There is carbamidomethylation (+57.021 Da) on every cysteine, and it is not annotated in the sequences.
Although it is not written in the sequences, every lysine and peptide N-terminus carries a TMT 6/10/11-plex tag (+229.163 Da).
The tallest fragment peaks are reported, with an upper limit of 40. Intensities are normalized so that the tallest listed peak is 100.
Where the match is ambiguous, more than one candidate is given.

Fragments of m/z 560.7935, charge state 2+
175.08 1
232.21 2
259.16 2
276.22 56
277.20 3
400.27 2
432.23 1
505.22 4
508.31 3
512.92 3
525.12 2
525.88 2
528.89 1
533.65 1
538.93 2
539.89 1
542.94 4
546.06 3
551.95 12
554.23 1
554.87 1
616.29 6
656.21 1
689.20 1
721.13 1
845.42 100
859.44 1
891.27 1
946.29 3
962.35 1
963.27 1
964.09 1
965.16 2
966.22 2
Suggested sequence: GISEGGDTR 0.98
Modified residues: only the fixed ones
Calculated mass: 1119.5723 Da
Share of listed intensity explained: 75%
Cleavages seen: 3 of 8
Source protein: Coiled-coil domain containing 149 (Ccdc149, F6V035)
Location: 511-519
Observed mass: 1119.572 Da
Matched peaks:
175.08 1 y1
232.21 2 ?
259.16 2 ?
276.22 56 y2
277.20 3 ?
400.27 2 ?
432.23 1 ?
505.22 4 y5
508.31 3 ?
512.92 3 ?
525.12 2 ?
525.88 2 ?
528.89 1 ?
533.65 1 ?
538.93 2 ?
539.89 1 ?
542.94 4 ?
546.06 3 ?
551.95 12 parent-H2O^2+
554.23 1 ?
554.87 1 ?
616.29 6 ?
656.21 1 ?
689.20 1 ?
721.13 1 ?
845.42 100 b7
859.44 1 ?
891.27 1 ?
946.29 3 ?
962.35 1 ?
963.27 1 ?
964.09 1 ?
965.16 2 ?
966.22 2 ?

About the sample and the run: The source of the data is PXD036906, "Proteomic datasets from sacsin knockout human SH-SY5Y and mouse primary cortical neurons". Taxon: Mus musculus. Protease: trypsin. Method used for fragmentation: CID. Fragment masses are of low resolution, good to about 0.5 m/z.